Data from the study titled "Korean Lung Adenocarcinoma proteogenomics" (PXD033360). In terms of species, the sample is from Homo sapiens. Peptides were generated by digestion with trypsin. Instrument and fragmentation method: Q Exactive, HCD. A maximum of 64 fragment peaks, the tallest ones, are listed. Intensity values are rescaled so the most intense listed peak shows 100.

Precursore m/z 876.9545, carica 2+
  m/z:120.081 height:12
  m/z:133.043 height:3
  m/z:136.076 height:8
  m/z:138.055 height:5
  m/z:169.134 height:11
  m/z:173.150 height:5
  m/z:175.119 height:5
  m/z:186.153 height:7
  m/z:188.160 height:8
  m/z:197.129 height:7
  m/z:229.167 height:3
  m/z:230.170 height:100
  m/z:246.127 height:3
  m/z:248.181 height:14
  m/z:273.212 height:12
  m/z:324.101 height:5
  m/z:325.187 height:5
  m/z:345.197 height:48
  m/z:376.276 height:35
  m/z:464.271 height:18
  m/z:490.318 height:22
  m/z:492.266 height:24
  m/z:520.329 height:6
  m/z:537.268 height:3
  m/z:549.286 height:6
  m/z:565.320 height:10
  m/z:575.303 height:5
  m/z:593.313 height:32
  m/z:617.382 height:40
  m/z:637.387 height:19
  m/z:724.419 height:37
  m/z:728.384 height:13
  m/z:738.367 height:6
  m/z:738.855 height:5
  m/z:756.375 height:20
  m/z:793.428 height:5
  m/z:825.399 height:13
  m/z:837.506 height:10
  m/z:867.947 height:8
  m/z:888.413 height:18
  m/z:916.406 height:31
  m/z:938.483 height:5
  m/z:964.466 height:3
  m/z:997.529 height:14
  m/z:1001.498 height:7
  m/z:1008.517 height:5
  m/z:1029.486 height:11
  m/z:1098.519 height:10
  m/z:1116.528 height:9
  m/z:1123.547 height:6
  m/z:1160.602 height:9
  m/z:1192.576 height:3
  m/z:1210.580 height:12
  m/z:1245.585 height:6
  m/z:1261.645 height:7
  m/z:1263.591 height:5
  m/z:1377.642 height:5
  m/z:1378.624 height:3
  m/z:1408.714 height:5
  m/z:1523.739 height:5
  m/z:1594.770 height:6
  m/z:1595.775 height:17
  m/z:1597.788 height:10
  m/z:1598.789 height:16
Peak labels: y1 +K[+229.1629] 376.276, y2 +N 490.318, y3 +F 637.387, y4 +S 724.419, y5 +I 837.506, y6 +C[+57.0215] 997.529, y7 +Y 1160.602, y8 +T 1261.645, y9 +F 1408.714, b1 +[+229.1629]-D 345.197, b2 +F 492.266, b3 +T 593.313, b4 +Y 756.375, b5 +C[+57.0215] 916.406, b6 +I 1029.486, b7 +S 1116.528, b8 +F 1263.591, b9 +N 1377.642, b3-H2O 575.303, b4-H2O 738.367, b7-H2O 1098.519, b8-H2O 1245.585, a2 464.271, a3 565.320, a4 728.384, a5 888.413, a6 1001.498, prec-H2O 2+ 867.947, int. YC[+57.0215] 324.101, imm. F 120.081, imm. C(cam) 133.043, imm. Y 136.076, tag ion 230.170
Leading candidate: [+229.1629]-DFTYC[+57.0215]ISFNK[+229.1629] (0.99)
Modifications: a TMT 6/10/11-plex tag on the N-terminus, carbamidomethylation on C5 and a TMT 6/10/11-plex tag on K10 | Mass error: -0.8 ppm | Explained intensity: 69% | Cleavages seen: 9 of 9 | Neutral mass: 1751.894 Da | Order not fixed by the main ion series: none